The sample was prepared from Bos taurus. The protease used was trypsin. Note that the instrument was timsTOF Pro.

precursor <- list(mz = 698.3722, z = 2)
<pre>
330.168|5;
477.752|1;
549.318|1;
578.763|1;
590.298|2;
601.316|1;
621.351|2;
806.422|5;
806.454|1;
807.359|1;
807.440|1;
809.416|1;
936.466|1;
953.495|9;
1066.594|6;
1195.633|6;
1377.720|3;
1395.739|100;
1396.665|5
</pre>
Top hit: SIEIFGQFNGRK 0.90
Molecular formula: C63H98N18O18 | Explained intensity: 87%
Identified fragments: 330.168 b3, 621.351 y5, 806.422 y7, 936.466 y8-NH3, 953.495 y8, 1066.594 y9, 1195.633 y10, 1395.739 p